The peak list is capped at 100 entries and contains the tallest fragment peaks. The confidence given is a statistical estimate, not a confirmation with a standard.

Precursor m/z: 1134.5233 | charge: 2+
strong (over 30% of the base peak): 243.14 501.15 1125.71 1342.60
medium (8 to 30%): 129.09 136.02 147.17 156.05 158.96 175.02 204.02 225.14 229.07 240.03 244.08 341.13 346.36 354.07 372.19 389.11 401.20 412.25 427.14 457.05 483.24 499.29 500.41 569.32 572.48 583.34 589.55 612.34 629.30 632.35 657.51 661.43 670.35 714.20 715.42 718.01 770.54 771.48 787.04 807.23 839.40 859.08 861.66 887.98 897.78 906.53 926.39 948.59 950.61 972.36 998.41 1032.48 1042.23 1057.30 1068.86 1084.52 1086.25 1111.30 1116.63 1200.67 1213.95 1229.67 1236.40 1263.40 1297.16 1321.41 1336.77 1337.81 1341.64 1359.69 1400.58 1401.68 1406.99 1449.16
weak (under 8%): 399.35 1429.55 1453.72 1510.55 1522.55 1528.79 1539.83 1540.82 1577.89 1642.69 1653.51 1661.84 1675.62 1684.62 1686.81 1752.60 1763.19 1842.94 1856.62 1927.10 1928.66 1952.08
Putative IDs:
#1 RALASNTSFFSGCSPIQEESH, 0.99
PTMs: none
Calculated mass: 2267.0277 Da
Precursor mass error: +1.9 ppm
Share of listed intensity explained: 33%
Backbone bonds with an ion: 11 of 20
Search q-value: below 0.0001
Source protein: Chromosome-associated kinesin KIF4 (Kif4, P33174)
Location: 1211-1231
Organism: Mus musculus
Precursor neutral mass: 2267.032 Da
Peaks accounted for:
a_1 129.09
y_1 156.05
y_2-18 225.14
y_2 243.14
b_3 341.13
y_3 372.19
b_4 412.25
y_4-18 483.24
b_5 499.29
y_4 501.15
y_5 629.30
y_7 839.40
y_8 926.39
b_9 948.59
precursor-18^2 1125.71
b_13 1342.60
a_14 1401.68
b_14 1429.55
y_17 1856.62

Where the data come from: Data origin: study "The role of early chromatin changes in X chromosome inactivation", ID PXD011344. Sample origin: Mus musculus. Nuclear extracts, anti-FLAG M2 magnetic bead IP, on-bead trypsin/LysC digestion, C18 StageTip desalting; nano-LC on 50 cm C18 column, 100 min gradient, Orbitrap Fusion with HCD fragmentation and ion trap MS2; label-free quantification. Sample conditions: strain: TX1072 female embryonic stem cell line or derived clone; material: embryonic stem cell nuclear extract; extract: anti-FLAG immunoprecipitation, on-bead digest. Protease used: trypsin. MS2 spectra: HCD, acquired on Orbitrap Fusion. Fragment m/z values are accurate only to about 0.5.